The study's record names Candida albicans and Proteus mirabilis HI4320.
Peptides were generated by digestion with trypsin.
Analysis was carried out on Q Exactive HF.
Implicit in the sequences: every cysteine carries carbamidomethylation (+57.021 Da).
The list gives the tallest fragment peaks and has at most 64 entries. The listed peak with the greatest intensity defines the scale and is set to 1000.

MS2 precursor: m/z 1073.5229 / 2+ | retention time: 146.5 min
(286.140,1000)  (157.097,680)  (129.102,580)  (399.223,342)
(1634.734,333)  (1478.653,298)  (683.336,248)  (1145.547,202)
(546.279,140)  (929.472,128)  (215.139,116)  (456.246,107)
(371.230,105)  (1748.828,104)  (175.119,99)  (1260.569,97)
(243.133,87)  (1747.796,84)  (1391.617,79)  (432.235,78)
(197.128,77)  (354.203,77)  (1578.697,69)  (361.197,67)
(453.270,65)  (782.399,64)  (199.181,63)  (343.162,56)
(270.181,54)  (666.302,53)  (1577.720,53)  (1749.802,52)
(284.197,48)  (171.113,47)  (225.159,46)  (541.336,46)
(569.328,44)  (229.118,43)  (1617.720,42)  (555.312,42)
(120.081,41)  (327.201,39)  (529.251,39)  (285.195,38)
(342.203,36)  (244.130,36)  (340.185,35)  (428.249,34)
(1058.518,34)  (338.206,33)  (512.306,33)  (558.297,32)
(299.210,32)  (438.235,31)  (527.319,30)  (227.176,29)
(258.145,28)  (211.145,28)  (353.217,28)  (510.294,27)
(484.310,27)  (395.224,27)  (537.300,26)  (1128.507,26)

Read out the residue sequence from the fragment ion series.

The precursor has m/z 1073.5229 and charge 2+, which gives a neutral mass of 2145.031 Da.

y-ion ladder, read starting at the C-terminus, from H2O plus a proton (19.018):
y1 175.119: +156.101 = R
y2 361.197: +186.078 = W
y3 432.235: +71.038 = A
y4 546.279: +114.044 = N
y5 683.336: +137.057 = H
y6 782.399: +99.063 = V
y7 929.472: +147.073 = F
y8 1058.518: +129.046 = E
y9 1145.547: +87.029 = S
y10 1260.569: +115.022 = D
y11 1391.617: +131.048 = M
y12 1478.653: +87.036 = S
y13 1577.720: +99.067 = V
y14 1634.734: +57.014 = G
From the last y ion to the intact peptide (MH+): 511.30 = residues not identified by this step

b ions in order from the N-terminus, measured from a proton (1.007):
b? 157.097: +156.090 = possibly R, or G + V (order not shown)
b? 286.140: +129.043 = E
b? 399.223: +113.083 = L/I
b? 512.306: +113.083 = L/I
b? 569.328: +57.022 = G

Putting the steps together: [156.090]ELLGVSMDSEFVHNAWR. This is not a full sequence. I and L are not distinguished.

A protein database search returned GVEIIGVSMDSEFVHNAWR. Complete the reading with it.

156.090: GV, 156.090 by calculation
Its calculated mass is 2145.031 Da, and the precursor gives 2145.031.

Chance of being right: 99%
Explained peaks:
ion	m/z
imm(F)	120.08
a2+	129.10
b2+	157.10
internal IG	171.11
y1+	175.12
internal II-CO	199.18
internal EI-CO	215.14
internal II	227.18
internal VE	229.12
internal EI	243.13
internal GVS	244.13
a3+	258.15
internal IGV	270.18
internal IIG	284.20
b3+	286.14
internal VEI	342.20
y2+	361.20
a4+	371.23
b4+	399.22
y3+	432.24
a5+	484.31
b5+	512.31
y4-NH3+	529.25
a6+	541.34
y4+	546.28
b6+	569.33
y5-NH3+	666.30
y5+	683.34
y6+	782.40
y7+	929.47
y8+	1058.52
y9+	1145.55
y10+	1260.57
y11+	1391.62
y12+	1478.65
y13+	1577.72
y14-NH3+	1617.72
y14+	1634.73